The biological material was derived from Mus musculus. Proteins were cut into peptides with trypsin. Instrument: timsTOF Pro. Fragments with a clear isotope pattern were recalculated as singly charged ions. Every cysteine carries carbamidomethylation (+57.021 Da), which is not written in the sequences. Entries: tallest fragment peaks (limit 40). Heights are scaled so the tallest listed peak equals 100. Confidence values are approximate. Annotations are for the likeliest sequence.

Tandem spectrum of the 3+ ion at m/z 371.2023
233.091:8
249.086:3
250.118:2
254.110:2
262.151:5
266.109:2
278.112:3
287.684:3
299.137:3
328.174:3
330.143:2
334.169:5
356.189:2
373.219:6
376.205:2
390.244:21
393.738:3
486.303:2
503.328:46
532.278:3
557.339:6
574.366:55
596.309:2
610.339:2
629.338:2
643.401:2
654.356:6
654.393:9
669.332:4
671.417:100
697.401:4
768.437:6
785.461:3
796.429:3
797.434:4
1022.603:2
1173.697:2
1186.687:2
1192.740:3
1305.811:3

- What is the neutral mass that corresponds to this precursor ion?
  That works out to 1110.585 Da: (m/z − 1.00728) × 3.

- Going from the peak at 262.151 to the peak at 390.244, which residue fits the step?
  The difference is 128.093, which corresponds to lysine (K), residue mass 128.095.

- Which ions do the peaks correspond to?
  250.118 int YN-CO, 262.151 y(2), 278.112 int YN, 287.684 y(5)++, 299.137 a(2), 373.219 y(3)-NH3, 390.244 y(3), 486.303 y(4)-NH3, 503.328 y(4), 557.339 y(5)-NH3, 574.366 y(5), 654.393 y(6)-NH3, 671.417 y(6), 768.437 y(7)-NH3, 785.461 y(7)

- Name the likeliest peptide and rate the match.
  YYNPALKSR
Probability correct: 99%